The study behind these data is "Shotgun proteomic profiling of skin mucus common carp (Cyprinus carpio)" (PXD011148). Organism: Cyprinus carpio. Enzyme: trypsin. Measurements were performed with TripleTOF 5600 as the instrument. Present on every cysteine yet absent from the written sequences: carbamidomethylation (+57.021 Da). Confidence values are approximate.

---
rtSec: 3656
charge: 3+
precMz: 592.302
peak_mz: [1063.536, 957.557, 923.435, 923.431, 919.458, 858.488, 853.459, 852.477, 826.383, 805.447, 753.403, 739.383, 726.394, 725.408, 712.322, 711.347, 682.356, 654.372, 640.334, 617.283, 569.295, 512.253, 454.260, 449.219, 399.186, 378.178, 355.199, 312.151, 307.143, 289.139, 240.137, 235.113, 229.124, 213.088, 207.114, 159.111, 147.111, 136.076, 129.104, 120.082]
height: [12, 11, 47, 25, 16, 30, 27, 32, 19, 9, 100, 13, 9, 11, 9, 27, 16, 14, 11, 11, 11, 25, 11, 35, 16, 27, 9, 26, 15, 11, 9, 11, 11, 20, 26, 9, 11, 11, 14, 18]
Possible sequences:
1) GFGHIGIAVPDVYAACK (almost certain)
Modifications: only the fixed ones | Explained intensity: 52% | Backbone bonds with an ion: 10 of 16 | Measured neutral mass: 1773.884 Da | Stretches of unproven order: G1-I5, G6-I7, V12-Y13
What each peak is: 120.082 immonium F, 136.076 immonium Y, 147.111 y1, 213.088 internal-PD, 307.143 y2, 378.178 y3, 449.219 y4, 512.253 b5, 654.372 a7, 682.356 b7, 711.347 y6, 725.408 a8, 753.403 b8, 826.383 y7, 852.477 b9, 923.431 y8